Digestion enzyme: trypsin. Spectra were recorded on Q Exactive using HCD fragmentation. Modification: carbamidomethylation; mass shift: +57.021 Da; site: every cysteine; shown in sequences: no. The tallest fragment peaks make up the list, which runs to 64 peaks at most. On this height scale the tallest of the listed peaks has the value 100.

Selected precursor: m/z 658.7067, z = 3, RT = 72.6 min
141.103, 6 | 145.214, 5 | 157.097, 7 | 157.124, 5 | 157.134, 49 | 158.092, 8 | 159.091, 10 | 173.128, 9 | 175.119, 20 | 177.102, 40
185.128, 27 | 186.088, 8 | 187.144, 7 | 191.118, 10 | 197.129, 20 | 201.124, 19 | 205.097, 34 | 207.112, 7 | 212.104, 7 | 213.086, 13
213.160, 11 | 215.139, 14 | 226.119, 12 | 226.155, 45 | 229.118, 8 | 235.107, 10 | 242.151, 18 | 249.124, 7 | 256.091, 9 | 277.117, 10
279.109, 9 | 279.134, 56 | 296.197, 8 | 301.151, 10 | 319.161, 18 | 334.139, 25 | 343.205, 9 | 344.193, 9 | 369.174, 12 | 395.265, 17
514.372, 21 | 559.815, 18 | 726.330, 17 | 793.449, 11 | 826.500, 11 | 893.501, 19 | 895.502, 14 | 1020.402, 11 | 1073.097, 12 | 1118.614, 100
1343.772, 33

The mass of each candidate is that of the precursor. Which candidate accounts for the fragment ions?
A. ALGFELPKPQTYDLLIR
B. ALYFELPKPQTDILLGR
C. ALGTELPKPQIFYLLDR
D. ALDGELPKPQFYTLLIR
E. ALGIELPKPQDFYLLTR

ALGFELPKPQTYDLLIR, candidate A.

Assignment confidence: near certain
Marked peaks: 157.134 [a2+]; 158.092 [y1-NH3+]; 175.119 [y1+]; 185.128 [b2+]; 242.151 [b3+]; 334.139 [internal-GFE]; 514.372 [y4+]; 559.815 [y9++]; 793.449 [y13++]; 893.501 [y7+]; 895.502 [y15++]; 1118.614 [y9+]; 1343.772 [y11+]